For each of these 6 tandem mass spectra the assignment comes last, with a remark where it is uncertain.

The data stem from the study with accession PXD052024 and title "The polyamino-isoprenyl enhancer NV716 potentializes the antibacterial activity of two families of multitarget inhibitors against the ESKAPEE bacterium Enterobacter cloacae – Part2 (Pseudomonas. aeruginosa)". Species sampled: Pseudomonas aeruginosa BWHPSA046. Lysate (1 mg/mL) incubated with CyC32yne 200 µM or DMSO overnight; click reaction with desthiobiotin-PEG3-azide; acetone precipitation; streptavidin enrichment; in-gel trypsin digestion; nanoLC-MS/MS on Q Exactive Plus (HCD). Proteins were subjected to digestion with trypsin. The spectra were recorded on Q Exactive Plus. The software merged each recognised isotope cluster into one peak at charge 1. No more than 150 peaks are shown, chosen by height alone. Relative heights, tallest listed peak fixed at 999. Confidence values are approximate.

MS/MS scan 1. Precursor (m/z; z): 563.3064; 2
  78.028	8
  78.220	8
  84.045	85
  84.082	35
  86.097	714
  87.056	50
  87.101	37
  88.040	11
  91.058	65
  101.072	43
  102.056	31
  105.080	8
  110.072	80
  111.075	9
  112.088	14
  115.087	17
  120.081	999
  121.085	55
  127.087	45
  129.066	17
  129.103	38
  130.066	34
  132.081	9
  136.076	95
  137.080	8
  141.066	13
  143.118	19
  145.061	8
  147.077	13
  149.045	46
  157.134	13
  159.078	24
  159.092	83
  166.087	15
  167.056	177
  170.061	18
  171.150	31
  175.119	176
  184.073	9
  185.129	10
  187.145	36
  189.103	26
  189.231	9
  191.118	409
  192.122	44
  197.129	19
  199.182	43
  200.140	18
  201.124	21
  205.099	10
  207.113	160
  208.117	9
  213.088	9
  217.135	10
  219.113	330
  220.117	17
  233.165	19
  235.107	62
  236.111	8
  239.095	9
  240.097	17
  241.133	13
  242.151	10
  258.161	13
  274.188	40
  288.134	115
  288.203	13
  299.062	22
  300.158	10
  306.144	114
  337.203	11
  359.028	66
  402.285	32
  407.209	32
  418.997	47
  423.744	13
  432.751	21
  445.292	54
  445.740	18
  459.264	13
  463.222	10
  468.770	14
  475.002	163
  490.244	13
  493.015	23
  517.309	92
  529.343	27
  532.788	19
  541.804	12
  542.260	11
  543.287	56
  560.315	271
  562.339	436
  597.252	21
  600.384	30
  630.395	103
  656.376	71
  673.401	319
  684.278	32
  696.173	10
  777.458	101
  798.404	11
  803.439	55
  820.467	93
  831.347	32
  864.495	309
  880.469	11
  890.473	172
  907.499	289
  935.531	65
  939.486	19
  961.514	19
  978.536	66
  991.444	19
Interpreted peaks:
y(1)	175.12
y(2)	274.19
y(3)	445.29
y(4)	560.32
y(5)	673.40
y(5)²⁺	337.20
y(6)	820.47
y(7)	907.50
y(8)	978.54
b(2)	219.11
b(3)	306.14
y(4)-NH3	543.29
y(5)-NH3	656.38
y(6)-NH3	803.44
y(7)-NH3	890.47
y(7)-NH3²⁺	445.74
y(8)-NH3	961.51
b(3)-H2O	288.13
a(2)	191.12
int. AS-H2O	141.07
int. AS	159.08
int. SF-CO	207.11
int. SF	235.11
int. SFID	463.22
imm(L/I)	86.10
imm(D)	88.04
imm(R-NH3)	112.09
imm(F)	120.08
imm(L/I) iso1	87.10
imm(F) iso1	121.09
a(2) iso1	192.12
int. SF-CO iso1	208.12
b(2) iso1	220.12
int. SF iso1	236.11
Interpretation: FASFIDK[Carbamyl]VR, probability 90%
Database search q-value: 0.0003

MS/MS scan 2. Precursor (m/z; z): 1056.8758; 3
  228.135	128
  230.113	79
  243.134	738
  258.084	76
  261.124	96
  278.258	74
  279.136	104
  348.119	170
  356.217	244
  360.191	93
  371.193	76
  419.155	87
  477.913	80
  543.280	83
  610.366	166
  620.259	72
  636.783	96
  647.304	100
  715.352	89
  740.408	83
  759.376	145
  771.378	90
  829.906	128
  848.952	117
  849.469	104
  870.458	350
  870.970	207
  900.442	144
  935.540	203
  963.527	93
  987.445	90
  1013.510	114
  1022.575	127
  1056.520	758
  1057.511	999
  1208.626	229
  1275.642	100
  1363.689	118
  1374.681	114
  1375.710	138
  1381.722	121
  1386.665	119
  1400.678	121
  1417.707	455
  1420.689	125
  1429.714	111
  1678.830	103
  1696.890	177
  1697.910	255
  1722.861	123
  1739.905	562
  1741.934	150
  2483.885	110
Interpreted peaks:
y(5)	610.37
y(8)	935.54
y(9)	1022.58
y(11)	1208.63
y(16)	1739.91
y(16)²⁺	870.46
y(25)²⁺	1363.69
b(2)	243.13
b(3)	356.22
b(13)	1429.71
int. NL	228.14
int. TQ	230.11
int. PY	261.12
int. PYV	360.19
int. PYVTAD	647.30
Interpretation: IELSSTQQTDVNLPYVTADASGPK[Carbamyl]HLNVK, probability 35%

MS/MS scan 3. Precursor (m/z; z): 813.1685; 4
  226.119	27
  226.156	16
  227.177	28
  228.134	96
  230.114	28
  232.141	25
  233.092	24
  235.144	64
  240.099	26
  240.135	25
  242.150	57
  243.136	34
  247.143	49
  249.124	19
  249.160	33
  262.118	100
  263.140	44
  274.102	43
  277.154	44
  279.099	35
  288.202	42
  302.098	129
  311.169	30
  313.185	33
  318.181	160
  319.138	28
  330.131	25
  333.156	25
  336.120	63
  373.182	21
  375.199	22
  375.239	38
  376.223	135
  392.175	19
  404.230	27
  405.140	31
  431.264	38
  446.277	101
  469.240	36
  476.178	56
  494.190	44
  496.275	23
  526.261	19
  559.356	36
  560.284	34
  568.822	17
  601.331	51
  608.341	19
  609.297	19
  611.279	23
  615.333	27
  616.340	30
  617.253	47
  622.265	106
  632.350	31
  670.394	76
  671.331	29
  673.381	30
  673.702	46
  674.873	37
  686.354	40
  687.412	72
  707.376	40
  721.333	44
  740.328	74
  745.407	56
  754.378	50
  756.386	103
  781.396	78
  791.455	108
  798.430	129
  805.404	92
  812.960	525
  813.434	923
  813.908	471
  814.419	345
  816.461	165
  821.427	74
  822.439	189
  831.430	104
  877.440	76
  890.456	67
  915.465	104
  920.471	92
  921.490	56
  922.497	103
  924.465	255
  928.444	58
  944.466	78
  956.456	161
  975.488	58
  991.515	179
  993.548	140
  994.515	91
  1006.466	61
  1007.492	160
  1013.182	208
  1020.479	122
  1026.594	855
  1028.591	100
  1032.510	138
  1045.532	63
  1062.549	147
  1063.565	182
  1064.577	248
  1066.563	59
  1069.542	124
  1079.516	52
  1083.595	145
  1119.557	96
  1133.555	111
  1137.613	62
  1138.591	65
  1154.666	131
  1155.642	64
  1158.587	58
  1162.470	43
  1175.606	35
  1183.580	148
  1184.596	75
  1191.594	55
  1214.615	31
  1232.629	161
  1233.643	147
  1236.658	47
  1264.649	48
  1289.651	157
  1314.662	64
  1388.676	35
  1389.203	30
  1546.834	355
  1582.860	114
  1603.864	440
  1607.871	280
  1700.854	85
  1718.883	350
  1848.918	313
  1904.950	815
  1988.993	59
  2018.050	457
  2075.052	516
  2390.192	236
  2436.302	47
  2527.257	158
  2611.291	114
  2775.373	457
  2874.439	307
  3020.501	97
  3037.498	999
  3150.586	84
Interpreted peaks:
y(2)	288.20
y(3)	375.24
y(4)	446.28
y(5)	559.36
y(6)	687.41
y(7)	816.46
y(9)	1026.59
y(10)	1154.67
y(13)²⁺	745.41
y(14)	1546.83
y(15)²⁺	831.43
y(17)²⁺	924.47
y(19)	2018.05
y(22)	2390.19
y(23)	2527.26
y(24)²⁺	1314.66
y(25)	2775.37
y(26)	2874.44
y(27)	3037.50
y(27)³⁺	1013.18
y(28)	3150.59
b(3)	376.22
b(8)	1032.51
b(9)	1119.56
b(9)²⁺	560.28
b(10)	1232.63
b(11)	1289.65
y(6)-NH3	670.39
y(10)-NH3	1137.61
y(10)-H2O²⁺	568.82
y(15)-H2O²⁺	822.44
y(17)-H2O²⁺	915.47
y(24)-NH3	2611.29
y(27)-NH3	3020.50
b(10)-H2O	1214.62
int. QP	226.12
int. GLG	228.13
int. YV-CO	235.14
int. QL	242.15
int. IE	243.14
int. VF	247.14
int. FT	249.12
int. LY-CO	249.16
int. YV	263.14
int. LY	277.15
int. GED	302.10
int. QLA	313.19
b(10) iso1	1233.64
Interpretation: VLYVFTHD[Carbamidomethyl]SIGLGEDGPTHQPIEQLASLR, probability 40%; or VLYVFTH[Carbamidomethyl]DSIGLGEDGPTHQPIEQLASLR, probability 30%
Too few site-determining ions to place the modification firmly.

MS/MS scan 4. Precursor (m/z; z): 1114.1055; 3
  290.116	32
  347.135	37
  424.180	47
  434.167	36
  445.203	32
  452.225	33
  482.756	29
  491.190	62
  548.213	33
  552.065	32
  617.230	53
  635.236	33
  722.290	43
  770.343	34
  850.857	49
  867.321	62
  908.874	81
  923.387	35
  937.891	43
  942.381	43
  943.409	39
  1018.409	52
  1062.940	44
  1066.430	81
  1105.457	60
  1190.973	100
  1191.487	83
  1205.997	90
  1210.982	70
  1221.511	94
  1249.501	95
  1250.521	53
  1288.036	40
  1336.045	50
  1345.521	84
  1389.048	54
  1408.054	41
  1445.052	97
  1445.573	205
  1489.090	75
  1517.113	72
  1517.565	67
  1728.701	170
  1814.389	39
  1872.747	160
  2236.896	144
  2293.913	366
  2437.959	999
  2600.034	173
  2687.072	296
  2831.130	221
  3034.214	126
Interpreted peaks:
y(4)	452.23
y(8)	770.34
y(10)	942.38
y(11)	1105.46
y(13)	1249.50
y(15)²⁺	722.29
y(20)	1728.70
y(22)	1872.75
y(23)²⁺	1018.41
y(26)	2236.90
y(27)	2293.91
y(28)²⁺	1190.97
y(29)	2437.96
y(36)²⁺	1517.11
b(35)²⁺	1445.05
y(29)-NH3²⁺	1210.98
y(31)-NH3²⁺	1336.05
y(33)-NH3²⁺	1408.05
b(3)-H2O	290.12
b(4)-H2O	347.14
b(5)-H2O	434.17
b(6)-H2O	491.19
b(7)-H2O	548.21
b(8)-H2O	635.24
Interpretation: GSYGSGGSSYGSGGGSYGSGGGGGGHGSYGS[Formyl]GSSSGGYR, probability 35%

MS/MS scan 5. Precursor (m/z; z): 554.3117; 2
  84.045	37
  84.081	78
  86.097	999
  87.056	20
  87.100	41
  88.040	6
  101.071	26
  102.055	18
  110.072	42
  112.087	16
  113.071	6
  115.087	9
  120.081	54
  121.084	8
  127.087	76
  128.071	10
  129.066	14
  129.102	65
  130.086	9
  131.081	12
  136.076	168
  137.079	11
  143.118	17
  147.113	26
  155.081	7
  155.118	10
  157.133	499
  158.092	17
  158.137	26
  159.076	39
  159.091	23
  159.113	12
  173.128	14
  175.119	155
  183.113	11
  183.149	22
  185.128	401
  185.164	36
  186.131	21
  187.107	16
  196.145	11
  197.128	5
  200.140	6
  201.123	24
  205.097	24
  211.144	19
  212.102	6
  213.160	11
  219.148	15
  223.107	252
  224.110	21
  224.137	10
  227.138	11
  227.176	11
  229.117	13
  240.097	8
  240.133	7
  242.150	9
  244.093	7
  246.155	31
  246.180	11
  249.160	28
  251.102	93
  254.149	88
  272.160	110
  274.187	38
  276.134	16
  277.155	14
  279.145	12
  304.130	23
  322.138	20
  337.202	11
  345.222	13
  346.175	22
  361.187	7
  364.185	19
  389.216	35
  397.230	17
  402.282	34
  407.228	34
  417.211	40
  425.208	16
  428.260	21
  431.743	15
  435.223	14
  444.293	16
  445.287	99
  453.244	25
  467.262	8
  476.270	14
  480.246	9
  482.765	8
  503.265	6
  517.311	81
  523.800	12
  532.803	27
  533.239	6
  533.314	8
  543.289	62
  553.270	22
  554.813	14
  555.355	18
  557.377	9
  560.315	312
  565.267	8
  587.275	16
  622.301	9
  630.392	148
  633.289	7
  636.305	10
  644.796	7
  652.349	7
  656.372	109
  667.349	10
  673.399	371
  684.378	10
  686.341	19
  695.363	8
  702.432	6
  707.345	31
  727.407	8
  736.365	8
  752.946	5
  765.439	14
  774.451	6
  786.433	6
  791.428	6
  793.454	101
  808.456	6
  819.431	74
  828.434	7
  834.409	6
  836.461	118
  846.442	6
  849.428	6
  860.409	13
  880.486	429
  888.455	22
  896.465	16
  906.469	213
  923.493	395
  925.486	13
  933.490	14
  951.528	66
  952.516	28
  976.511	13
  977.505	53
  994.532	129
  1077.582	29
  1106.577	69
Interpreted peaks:
y(1)	175.12
y(2)	274.19
y(3)	445.29
y(4)	560.32
y(5)	673.40
y(5)²⁺	337.20
y(6)	836.46
y(7)	923.49
y(8)	994.53
b(2)	185.13
b(3)	272.16
b(4)	435.22
y(1)-NH3	158.09
y(3)-NH3	428.26
y(4)-NH3	543.29
y(5)-NH3	656.37
y(6)-NH3	819.43
y(7)-NH3	906.47
y(7)-H2O²⁺	453.24
y(8)-H2O	976.51
y(8)-NH3	977.51
b(3)-H2O	254.15
b(4)-H2O	417.21
a(2)	157.13
a(4)	407.23
int. AS-CO	131.08
int. AS	159.08
int. LD-CO	201.12
int. SY-CO	223.11
int. LD	229.12
int. YL-CO	249.16
int. SY	251.10
int. YL	277.16
int. ASY-H2O	304.13
int. ASY	322.14
int. SYL-H2O	346.18
int. SYL	364.19
imm(L/I)	86.10
imm(D)	88.04
imm(R-NH3)	112.09
imm(Y)	136.08
imm(L/I) iso1	87.10
imm(Y) iso1	137.08
a(2) iso1	158.14
b(2) iso1	186.13
int. SY-CO iso1	224.11
Interpretation: LASYLDK[Carbamyl]VR, probability 90%
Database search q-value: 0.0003

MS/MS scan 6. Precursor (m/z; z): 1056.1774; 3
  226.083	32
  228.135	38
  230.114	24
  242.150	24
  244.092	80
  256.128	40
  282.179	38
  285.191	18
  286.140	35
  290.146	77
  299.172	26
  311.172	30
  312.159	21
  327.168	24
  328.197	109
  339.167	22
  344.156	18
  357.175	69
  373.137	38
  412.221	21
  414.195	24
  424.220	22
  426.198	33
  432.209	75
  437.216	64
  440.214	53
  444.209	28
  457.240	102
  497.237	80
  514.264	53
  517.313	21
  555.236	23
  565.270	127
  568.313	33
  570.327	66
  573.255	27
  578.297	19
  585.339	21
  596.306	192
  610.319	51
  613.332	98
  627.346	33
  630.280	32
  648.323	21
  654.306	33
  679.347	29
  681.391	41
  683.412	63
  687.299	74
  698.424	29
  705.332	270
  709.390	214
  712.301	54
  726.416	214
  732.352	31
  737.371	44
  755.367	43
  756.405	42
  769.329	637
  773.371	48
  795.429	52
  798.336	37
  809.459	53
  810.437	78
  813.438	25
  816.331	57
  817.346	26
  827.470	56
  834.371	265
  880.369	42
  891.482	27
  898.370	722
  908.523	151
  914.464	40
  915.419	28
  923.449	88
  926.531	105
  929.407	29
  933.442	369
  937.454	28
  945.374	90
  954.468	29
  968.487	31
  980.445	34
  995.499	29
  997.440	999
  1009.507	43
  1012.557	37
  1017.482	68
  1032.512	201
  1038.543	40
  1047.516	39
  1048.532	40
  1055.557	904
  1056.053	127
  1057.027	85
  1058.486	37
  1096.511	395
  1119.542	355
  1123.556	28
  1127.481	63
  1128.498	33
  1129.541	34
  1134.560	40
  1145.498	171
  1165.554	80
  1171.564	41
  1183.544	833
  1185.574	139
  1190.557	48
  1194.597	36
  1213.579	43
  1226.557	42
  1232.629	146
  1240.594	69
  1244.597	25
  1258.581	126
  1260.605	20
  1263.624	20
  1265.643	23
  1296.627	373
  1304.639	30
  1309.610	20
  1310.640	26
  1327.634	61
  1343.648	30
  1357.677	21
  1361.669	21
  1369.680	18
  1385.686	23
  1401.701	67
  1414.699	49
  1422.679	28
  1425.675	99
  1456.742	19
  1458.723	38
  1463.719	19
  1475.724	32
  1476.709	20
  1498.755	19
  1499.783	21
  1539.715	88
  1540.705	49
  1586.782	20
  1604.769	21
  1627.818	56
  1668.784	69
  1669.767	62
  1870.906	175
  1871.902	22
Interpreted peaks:
y(2)	290.15
y(3)	437.22
y(4)	565.27
y(5)	712.30
y(6)	769.33
y(7)	898.37
y(8)	997.44
y(9)	1096.51
y(10)	1183.54
y(11)	1296.63
y(12)	1425.68
y(13)	1539.72
b(3)	328.20
b(4)	457.24
b(5)	514.26
b(6)	613.33
b(7)	726.42
b(8)	827.47
b(9)	926.53
b(14)	1385.69
b(15)	1498.76
b(16)	1627.82
b(18)	1870.91
y(6)-CH4SO	705.33
y(7)-CH4SO	834.37
y(7)-H2O	880.37
y(8)-CH4SO	933.44
y(9)-CH4SO	1032.51
y(10)-CH4SO	1119.54
y(11)-CH4SO	1232.63
y(12)-CH4SO	1361.67
y(13)-CH4SO	1475.72
b(3)-NH3	311.17
b(4)-NH3	440.21
b(5)-NH3	497.24
b(6)-NH3	596.31
b(7)-NH3	709.39
b(8)-H2O	809.46
b(8)-NH3	810.44
b(9)-H2O	908.52
b(10)-NH3	1038.54
b(13)-H2O	1310.64
a(6)	585.34
a(7)	698.42
int. EN-H2O	226.08
int. EN	244.09
int. EGV	286.14
int. LEN-H2O	339.17
int. LEN	357.18
int. ENE	373.14
int. NELS	444.21
b(18) iso1	1871.90
Interpretation: VGK[Carbamyl]EGVITVEEGSGLENELSVVEGM[Oxidation]QFDR, probability 80%; or [Carbamyl]-VGKEGVITVEEGSGLENELSVVEGM[Oxidation]QFDR, probability 5%
Too few site-determining ions to place the modification firmly.